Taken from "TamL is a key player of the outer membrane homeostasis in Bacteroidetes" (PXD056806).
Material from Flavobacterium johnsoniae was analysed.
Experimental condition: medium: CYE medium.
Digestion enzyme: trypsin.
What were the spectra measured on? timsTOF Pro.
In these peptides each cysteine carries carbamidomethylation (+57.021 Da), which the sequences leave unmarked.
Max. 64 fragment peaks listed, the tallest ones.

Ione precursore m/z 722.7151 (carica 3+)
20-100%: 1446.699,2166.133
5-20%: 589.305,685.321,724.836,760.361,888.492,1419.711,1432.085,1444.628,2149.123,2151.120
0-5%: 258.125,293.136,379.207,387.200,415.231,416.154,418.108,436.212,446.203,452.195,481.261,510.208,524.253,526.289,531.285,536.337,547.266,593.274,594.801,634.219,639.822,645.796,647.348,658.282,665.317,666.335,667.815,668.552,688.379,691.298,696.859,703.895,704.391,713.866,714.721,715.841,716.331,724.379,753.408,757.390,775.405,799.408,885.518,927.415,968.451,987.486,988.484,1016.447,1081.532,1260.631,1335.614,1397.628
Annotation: 379.207 (b7-H2O^2+) | 526.289 (b9^2+) | 531.285 (y5) | 589.305 (b5) | 639.822 (y11^2+) | 647.348 (b11^2+) | 688.379 (b6) | 703.895 (b12^2+) | 704.391 (b12^2+ isotope) | 757.390 (b7-H2O) | 760.361 (y7) | 775.405 (b7) | 888.492 (b8) | 987.486 (y9) | 1260.631 (y11-H2O) | 2166.133 (parent)
Candidate: RIGFDVSLYKNINDGEAVR
How sure: 99%
PTMs: none
Elemental formula: C95H152N28O30
Mass error: +0.3 ppm
Organism: Flavobacterium johnsoniae
Residues the ladder does not order: R1-D5, N13-D14, G15-R19